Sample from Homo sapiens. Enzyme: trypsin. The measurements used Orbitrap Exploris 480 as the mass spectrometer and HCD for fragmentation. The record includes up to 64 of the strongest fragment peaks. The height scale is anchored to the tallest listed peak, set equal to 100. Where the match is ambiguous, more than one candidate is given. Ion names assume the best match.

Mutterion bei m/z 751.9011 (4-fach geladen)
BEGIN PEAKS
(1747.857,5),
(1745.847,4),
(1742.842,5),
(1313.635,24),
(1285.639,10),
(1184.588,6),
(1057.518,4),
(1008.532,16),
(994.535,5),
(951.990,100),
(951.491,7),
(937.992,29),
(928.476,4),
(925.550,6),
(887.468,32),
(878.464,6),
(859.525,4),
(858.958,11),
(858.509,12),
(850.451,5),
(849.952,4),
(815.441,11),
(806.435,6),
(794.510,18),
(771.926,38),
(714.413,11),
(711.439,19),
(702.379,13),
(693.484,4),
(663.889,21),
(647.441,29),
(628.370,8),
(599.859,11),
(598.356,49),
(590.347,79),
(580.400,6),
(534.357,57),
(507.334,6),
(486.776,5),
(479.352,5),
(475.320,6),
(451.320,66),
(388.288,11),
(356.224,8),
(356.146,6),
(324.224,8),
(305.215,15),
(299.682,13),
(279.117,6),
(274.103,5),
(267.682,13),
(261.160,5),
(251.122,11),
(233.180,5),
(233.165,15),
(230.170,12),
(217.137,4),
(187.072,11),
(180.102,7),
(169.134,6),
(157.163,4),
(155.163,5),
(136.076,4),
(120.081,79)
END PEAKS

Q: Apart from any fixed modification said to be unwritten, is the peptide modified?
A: Yes. To be listed: a TMTpro tag on the N-terminus, oxidation on M21 and a TMTpro tag on K22.

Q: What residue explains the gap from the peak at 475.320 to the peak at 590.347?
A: Difference 115.027, in line with aspartate (D) (residue mass 115.027).

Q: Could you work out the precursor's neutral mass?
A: Taking the proton mass 1.00728 off the m/z and then multiplying by 4 gives 3003.575 Da.

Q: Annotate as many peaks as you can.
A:
951.99  b_16^2+
590.35  b_3
120.08  immonium F
451.32  y_1
534.36  y_2-CH4SO
598.36  y_2
771.93  b_12^2+
887.47  b_15^2+
647.44  y_3-CH4SO
663.89  b_10^2+
711.44  y_3
794.51  y_4-CH4SO
1008.53  b_17^2+
233.17  internal FL-CO
305.22  tag ion
267.68  y_2-CH4SO^2+
299.68  y_2^2+
858.51  y_4
858.96  b_14^2+
187.07  internal GE
714.41  b_11^2+
599.86  b_8^2+
251.12  internal MF-CO
815.44  b_13^2+
628.37  b_9^2+
356.22  y_3^2+
324.22  y_3-CH4SO^2+
951.49  y_15-H2O^2+
878.46  b_15-H2O^2+
279.12  internal MF
806.44  b_13-H2O^2+
925.55  y_5-CH4SO
475.32  b_2
486.78  b_6^2+
261.16  internal FL
850.45  b_14-NH3^2+
274.10  internal SGE
849.95  b_14-H2O^2+

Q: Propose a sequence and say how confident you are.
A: [TMTpro]-GLDPERIIGATDSSGELMFLM[Oxidation]K[TMTpro]
Estimated probability: 0.99
Other contenders: nothing close

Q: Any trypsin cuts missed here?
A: 1 missed, following R6.